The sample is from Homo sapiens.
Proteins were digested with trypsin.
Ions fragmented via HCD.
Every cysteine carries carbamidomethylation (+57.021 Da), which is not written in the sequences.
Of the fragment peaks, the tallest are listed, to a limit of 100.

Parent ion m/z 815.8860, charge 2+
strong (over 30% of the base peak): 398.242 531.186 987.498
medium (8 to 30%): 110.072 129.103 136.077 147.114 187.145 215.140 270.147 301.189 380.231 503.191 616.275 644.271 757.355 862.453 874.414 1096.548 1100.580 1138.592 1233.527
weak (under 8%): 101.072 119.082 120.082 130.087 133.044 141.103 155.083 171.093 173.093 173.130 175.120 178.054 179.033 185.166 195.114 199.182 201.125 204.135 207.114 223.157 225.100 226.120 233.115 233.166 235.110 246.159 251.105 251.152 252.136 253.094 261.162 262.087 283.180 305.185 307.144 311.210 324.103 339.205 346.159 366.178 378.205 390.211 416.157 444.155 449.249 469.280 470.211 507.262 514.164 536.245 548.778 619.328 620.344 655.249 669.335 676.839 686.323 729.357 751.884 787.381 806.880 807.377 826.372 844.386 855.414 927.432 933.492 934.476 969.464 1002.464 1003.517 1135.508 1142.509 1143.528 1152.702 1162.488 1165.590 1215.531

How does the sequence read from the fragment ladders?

For the precursor at m/z 815.8860 in charge state 2+, the neutral mass is 1629.757 Da.

y ladder, starting at 19.018 for water plus a proton, read from the C-terminus:
y1 147.114: +128.096 = K
y2 204.135: +57.021 = G
y3 301.189: +97.054 = P
y4 398.242: +97.053 = P
y5 469.280: +71.038 = A
y 787.381: +318.101 = a gap, not read here
y 874.414: +87.033 = S
y 987.498: +113.084 = L/I
y 1100.580: +113.082 = L/I
From the last y ion to the intact peptide (MH+): 530.18 = a gap, not read here

b ions, from the N-terminus, starting at a proton (1.007):
b 531.186: +530.179 = a gap, not read here
b 644.271: +113.085 = L/I
b 757.355: +113.084 = L/I
b 844.386: +87.031 = S
b 1002.464: +158.078 = tentatively A + S, or G + T, order unknown
b 1162.488: +160.024 = C(+57.02)
b 1233.527: +71.039 = A

Reading, N- to C-terminus: [gap 530.179]LLS[gap 158.078]CAPPGK (unresolved stretches are given as masses). L is written for L/I.

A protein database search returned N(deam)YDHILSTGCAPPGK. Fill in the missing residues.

530.179: N(deam)YDH, 530.176 by calculation
158.078: TG, 158.069 by calculation
The whole peptide comes to 1629.746 Da, against 1629.757 measured.

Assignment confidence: secure
Ion assignments:
- 398.242: y4
- 531.186: b4
- 987.498: y10
- 644.271: b5
- 301.189: y3
- 110.072: imm H
- 874.414: y9
- 503.191: a4
- 136.077: imm Y
- 757.355: b6
- 616.275: a5
- 1233.527: b11
- 129.103: y1-H2O
- 1100.580: y11
- 147.114: y1
- 380.231: y4-H2O
- 619.328: y12^2+
- 787.381: y8
- 253.094: internal DH
- 469.280: y5
- 225.100: internal DH-CO
- 133.044: imm C(cam)
- 130.087: y1-NH3
- 251.152: internal HI
- 251.105: a2
- 1162.488: b10
- 204.135: y2
- 366.178: internal DHI
- 173.130: internal LS-CO
- 223.157: internal HI-CO
- 844.386: b7
- 826.372: b7-H2O
- 676.839: y13^2+
- 283.180: y3-H2O
- 807.377: precursor-NH3^2+
- 252.136: internal PPG
- 195.114: internal PP
- 416.157: internal YDH
- 155.083: internal PG
- 201.125: internal LS
- 927.432: b8-H2O
- 729.357: a6
- 806.880: precursor-H2O^2+
- 1002.464: b9
- 514.164: b4-NH3